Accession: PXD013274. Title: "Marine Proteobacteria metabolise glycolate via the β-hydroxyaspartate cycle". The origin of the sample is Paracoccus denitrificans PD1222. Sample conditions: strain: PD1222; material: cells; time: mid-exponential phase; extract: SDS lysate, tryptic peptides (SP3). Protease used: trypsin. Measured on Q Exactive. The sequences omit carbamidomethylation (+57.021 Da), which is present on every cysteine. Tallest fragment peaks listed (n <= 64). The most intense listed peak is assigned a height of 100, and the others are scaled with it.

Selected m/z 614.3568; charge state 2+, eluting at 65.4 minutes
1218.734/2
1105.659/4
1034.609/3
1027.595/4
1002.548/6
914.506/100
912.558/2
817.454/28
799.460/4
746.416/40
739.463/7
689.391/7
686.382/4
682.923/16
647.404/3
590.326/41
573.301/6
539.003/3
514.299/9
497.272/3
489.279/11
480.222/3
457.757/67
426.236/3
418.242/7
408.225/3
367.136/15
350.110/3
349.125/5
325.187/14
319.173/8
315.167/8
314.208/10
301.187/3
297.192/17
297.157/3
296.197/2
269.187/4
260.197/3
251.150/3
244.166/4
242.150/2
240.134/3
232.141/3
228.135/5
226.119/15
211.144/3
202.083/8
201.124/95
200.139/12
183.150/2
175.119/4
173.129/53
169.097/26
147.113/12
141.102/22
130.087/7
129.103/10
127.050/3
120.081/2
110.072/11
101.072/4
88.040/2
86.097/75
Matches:
1. SLLPAGVTAVSGR: 99%
Calculated monoisotopic mass: 1226.6983 Da
Error: +0.6 ppm
Share of listed intensity explained: 77%
Bonds covered: 11 of 12
Protein: Glutamate 5-kinase (proB, A1B9C7)
Residues: 298-310
Organism: Paracoccus denitrificans
Measured neutral mass: 1226.699 Da
Residues whose order the peaks leave open: S1-L2
Peak labels:
- 175.119: y1
- 232.141: y2
- 319.173: y3
- 418.242: y4
- 489.279: y5
- 590.326: y6
- 689.391: y7
- 746.416: y8
- 817.454: y9
- 914.506: y10
- 457.757: y10++
- 1027.595: y11
- 514.299: y11++
- 201.124: b2
- 314.208: b3
- 573.301: y6-NH3
- 296.197: b3-H2O
- 173.129: a2
- 141.102: internal-PA-CO
- 169.097: internal-PA
- 183.150: internal-LP-CO
- 211.144: internal-LP
- 226.119: internal-PAG
- 228.135: internal-AGV
- 315.167: internal-AVSG
- 325.187: internal-PAGV
- 426.236: internal-PAGVT
- 497.272: internal-PAGVTA
- 86.097: imm. L/I